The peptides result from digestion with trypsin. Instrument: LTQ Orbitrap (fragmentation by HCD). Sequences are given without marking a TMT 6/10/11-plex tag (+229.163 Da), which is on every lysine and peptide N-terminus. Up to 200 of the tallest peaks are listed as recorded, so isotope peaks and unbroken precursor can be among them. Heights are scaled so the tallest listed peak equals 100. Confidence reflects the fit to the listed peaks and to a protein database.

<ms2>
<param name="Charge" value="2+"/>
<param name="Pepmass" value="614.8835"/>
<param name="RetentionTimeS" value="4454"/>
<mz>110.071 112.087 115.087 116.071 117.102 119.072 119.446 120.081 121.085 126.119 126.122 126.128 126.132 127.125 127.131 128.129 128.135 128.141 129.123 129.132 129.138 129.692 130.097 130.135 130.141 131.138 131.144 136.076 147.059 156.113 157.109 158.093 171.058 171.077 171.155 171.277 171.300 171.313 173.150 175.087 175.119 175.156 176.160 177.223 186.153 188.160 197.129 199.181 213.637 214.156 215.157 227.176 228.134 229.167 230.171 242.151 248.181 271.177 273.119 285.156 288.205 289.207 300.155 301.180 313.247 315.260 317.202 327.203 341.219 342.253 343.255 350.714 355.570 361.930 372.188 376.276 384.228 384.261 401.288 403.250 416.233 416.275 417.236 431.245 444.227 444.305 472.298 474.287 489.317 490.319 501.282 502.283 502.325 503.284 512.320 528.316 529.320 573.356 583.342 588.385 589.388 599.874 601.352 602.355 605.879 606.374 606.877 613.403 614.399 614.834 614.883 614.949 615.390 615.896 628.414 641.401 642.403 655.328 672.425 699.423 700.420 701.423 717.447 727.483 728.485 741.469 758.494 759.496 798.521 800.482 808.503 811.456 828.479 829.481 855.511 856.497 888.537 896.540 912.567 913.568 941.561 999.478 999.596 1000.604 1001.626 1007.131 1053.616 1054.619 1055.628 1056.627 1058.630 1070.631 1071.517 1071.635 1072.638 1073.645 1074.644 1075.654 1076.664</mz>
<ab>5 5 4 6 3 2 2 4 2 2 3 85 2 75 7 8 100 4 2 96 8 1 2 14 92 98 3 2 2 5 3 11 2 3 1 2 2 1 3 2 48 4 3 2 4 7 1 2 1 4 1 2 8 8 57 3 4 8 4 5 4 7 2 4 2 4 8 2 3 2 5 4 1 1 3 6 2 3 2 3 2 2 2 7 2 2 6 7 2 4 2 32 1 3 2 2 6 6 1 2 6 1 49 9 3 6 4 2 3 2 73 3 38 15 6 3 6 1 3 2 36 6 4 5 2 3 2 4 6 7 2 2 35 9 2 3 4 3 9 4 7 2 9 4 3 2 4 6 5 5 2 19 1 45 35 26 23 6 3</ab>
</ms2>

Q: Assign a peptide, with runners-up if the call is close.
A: SNAVVQILR
Posterior probability: 99%

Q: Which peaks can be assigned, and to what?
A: 128.135 -> tag reporter, 131.138 -> tag reporter, 129.132 -> tag reporter, 130.141 -> tag reporter, 126.128 -> tag reporter, 127.125 -> tag reporter, 614.883 -> precursor++, 230.171 -> tag ion, 601.352 -> b4, 175.119 -> y1, 615.390 -> precursor++ M+1, 700.420 -> b5, 828.479 -> b6, 502.283 -> b3, 615.896 -> precursor++ M+2, 130.135 -> tag reporter, 158.093 -> y1-NH3, 829.481 -> b6 M+1, 912.567 -> y8, 602.355 -> b4 M+1, 129.138 -> tag reporter, 128.129 -> tag reporter, 317.202 -> b1, 228.134 -> internal-VQ, 271.177 -> y2-NH3, 431.245 -> b2, 289.207 -> a1, 127.131 -> tag reporter, 800.482 -> a6, 474.287 -> a3, 941.561 -> b7, 628.414 -> y5, 798.521 -> y7, 701.423 -> b5 M+1, 573.356 -> a4, 606.374 -> precursor-NH3++, 112.087 -> imm. R-NH3, 727.483 -> y6, 285.156 -> internal-NAV, 606.877 -> precursor-NH3++ M+1, 913.568 -> a7, 214.156 -> internal-QI-CO, 288.205 -> y2, 128.141 -> tag reporter, 384.261 -> y3-NH3, 672.425 -> a5, 503.284 -> b3 M+1, 403.250 -> a2, 242.151 -> internal-QI, 157.109 -> y1-H2O, 605.879 -> precursor-H2O++, 126.122 -> tag reporter, 131.144 -> tag reporter, 341.219 -> internal-VQI, 401.288 -> y3, 327.203 -> internal-VVQ, 199.181 -> internal-IL-CO, 512.320 -> y4-NH3, 227.176 -> internal-IL, 811.456 -> b6-NH3, 126.132 -> tag reporter, 126.119 -> tag reporter, 728.485 -> y6 M+1, 384.228 -> internal-NAVV, 215.157 -> internal-QI-CO M+1, 583.342 -> b4-H2O

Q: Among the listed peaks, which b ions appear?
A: b1, b2, b3, b4, b5, b6 and b7.

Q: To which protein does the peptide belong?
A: Glutaredoxin-related protein 5, mitochondrial (GLRX5, Q86SX6), residues 70 to 78.